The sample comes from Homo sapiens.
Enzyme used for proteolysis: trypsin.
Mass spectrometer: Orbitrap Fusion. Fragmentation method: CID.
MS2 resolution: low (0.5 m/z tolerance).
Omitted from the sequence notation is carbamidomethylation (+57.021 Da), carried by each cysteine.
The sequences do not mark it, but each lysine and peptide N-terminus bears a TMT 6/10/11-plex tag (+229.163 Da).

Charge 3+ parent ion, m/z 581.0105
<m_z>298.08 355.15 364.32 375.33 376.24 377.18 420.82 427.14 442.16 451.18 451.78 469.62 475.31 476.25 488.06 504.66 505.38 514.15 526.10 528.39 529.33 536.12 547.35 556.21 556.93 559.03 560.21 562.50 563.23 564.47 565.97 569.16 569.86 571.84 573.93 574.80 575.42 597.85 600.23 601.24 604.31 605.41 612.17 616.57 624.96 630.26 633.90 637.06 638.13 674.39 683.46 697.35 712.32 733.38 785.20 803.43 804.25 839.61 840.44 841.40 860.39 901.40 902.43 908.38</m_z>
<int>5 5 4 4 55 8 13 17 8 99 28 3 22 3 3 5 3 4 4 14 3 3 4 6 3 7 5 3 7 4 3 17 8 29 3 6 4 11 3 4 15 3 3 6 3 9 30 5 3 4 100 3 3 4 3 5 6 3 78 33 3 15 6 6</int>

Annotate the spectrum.
ion	m/z
y1	376.24
y2	475.31
y3	604.31
y4	733.38
y6	901.40
y6^2	451.18
b4	630.26
b6	840.44
b6^2	420.82
b9^2	569.16
b11^2	683.46
y6-18^2	442.16
y9-18^2	597.85
y1 iso1	377.18
y2 iso1	476.25
y3 iso1	605.41
b6 iso1	841.40
y6 iso1	902.43

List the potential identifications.
1. DIATPIPAEEVK (prob. 0.99)